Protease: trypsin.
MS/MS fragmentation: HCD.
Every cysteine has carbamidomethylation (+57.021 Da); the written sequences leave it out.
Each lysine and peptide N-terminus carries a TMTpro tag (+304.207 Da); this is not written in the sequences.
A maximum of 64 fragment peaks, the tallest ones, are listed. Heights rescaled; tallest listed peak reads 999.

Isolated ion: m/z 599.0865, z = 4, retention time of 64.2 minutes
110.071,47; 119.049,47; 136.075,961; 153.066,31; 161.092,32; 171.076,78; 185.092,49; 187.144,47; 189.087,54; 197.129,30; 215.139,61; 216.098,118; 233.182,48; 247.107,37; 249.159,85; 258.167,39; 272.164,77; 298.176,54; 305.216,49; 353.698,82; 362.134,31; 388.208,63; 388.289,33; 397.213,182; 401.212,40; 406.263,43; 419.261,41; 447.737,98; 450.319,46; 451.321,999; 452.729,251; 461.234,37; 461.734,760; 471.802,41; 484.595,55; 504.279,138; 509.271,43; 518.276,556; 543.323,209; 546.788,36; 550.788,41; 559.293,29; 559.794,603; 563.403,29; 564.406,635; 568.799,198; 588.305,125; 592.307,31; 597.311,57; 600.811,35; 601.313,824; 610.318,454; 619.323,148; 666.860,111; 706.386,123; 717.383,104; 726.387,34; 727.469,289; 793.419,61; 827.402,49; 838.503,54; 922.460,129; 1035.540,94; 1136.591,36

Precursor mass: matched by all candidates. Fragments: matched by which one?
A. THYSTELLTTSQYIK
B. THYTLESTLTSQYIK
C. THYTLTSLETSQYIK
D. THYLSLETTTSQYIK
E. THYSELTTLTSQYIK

Select E (THYSELTTLTSQYIK). Looking at matched b and y ions, we get 14 for A, 12 for B, 9 for C, 9 for D and 18 for E.

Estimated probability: 99%
Marked peaks: 451.321 (y1 +K); 564.406 (y2 +I); 727.469 (y3 +Y); 406.263 (b1 +T); 543.323 (b2 +H); 272.164 (b2^2+); 706.386 (b3 +Y); 353.698 (b3^2+); 793.419 (b4 +S); 397.213 (b4^2+); 922.460 (b5 +E); 461.734 (b5^2+); 1035.540 (b6 +L); 518.276 (b6^2+); 1136.591 (b7 +T); 568.799 (b7^2+); 619.323 (b8^2+ +T); 726.387 (b10^2+ +LT); 838.503 (y4-17); 388.208 (b4-18^2+); 452.729 (b5-18^2+); 509.271 (b6-18^2+); 559.794 (b7-18^2+); 610.318 (b8-18^2+); 666.860 (b9-18^2+); 717.383 (b10-18^2+); 161.092 (int. TS-28); 171.076 (int. TS-18); 187.144 (int. LT-28); 189.087 (int. TS); 197.129 (int. LT-18); 215.139 (int. LT); 216.098 (int. SQ); 110.071 (imm(H)); 136.075 (imm(Y)); 305.216 (intact tag)